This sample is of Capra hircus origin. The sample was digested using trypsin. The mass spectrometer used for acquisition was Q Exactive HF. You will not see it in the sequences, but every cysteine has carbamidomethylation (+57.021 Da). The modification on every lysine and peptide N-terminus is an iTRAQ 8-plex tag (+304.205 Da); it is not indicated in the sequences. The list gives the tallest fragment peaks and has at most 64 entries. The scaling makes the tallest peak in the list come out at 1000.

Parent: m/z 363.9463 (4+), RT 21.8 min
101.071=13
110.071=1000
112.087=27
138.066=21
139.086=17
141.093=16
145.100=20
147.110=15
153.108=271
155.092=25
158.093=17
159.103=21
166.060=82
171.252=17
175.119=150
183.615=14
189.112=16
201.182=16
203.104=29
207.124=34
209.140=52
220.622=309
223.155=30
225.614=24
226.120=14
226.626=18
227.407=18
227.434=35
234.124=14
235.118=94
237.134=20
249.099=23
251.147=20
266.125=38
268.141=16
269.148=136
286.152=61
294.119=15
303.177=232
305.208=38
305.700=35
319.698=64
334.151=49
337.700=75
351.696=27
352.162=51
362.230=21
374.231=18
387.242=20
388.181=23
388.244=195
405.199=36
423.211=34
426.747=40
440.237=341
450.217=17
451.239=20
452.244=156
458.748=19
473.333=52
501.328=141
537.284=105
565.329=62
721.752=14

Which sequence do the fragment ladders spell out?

The uncharged mass of the precursor at m/z 363.9463 (4+) is 1451.756 Da.

y ions read from the C-terminal end; the starting point is water plus a proton (19.018):
y1 175.119: +156.101 = R
y2 303.177: +128.058 = Q
y3 440.237: +137.060 = H
y4 537.284: +97.047 = P
Step from the last y ion to MH+: 915.48 = a stretch of undetermined residues

Reading the b ions from the N-terminus, with a proton (1.007) as the start:
b1 452.244: +451.237 = M(+15.99) with the terminal +304.21
b2 565.329: +113.085 = L/I

Between the cleavages of b 565.329 and y 537.284, by the precursor mass: 351.16 = a stretch of undetermined residues

Combined: M[Oxidation]L<gap 351.16>PHQR. These steps give only the mass of each gap. L is written for L/I.

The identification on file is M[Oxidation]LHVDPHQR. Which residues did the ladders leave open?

351.16 Da is HVD, whose residues add up to 351.154.
Total: 1451.761 Da calculated, 1451.756 Da from the precursor.

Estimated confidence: very strong, 99%
Fragment assignments: y1 = 175.119 | y2 = 303.177 | y3 = 440.237 | y3++ = 220.622 | y4 = 537.284 | y4++ = 269.148 | b1 = 452.244 | b2 = 565.329 | b3++ = 351.696 | b5++ = 458.748 | y1-NH3 = 158.093 | y2-NH3 = 286.152 | y3-NH3 = 423.211 | internal PH-CO = 207.124 | internal HV-CO = 209.140 | internal LH-CO = 223.155 | internal PH = 235.118 | internal HV = 237.134 | internal LH = 251.147 | internal HQ = 266.125 | internal HVD = 352.162 | Q immonium = 101.071 | H immonium = 110.071 | R-NH3 immonium = 112.087